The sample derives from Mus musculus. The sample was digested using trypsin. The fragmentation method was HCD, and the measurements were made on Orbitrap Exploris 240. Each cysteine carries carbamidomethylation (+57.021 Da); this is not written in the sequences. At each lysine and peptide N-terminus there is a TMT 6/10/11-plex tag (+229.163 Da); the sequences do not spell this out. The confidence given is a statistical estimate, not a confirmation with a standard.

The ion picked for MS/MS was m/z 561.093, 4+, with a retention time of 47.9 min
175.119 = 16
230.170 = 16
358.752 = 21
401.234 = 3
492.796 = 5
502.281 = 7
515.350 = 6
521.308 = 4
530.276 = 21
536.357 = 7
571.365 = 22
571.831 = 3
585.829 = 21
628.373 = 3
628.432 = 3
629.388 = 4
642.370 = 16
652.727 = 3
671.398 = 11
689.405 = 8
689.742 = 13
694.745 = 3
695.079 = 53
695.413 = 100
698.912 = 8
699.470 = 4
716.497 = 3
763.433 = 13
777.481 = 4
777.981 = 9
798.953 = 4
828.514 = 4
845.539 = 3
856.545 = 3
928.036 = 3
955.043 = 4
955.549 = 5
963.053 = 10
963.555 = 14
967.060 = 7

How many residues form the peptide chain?
Number of residues: 15.

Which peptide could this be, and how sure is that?
* GGGEPKGELLEAIKR (99%)

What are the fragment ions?
175.12 (y1), 716.50 (y4), 358.75 (y4²⁺), 845.54 (y5), 536.36 (y7²⁺), 629.39 (y9²⁺), 856.55 (y11²⁺), 571.37 (y11³⁺), 401.23 (b3), 530.28 (b4), 492.80 (b6²⁺), 521.31 (b7²⁺), 585.83 (b8²⁺), 642.37 (b9²⁺), 698.91 (b10²⁺), 763.43 (b11²⁺), 798.95 (b12²⁺), 515.35 (y2-NH3), 628.43 (y3-NH3), 699.47 (y4-NH3), 828.51 (y5-NH3), 502.28 (a4), 230.17 (cleaved tag)

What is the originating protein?
Superoxide dismutase [Mn], mitochondrial (Sod2, P09671), residues 109 to 123.

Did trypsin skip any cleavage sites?
Yes: after K6 and K14 (2 in all).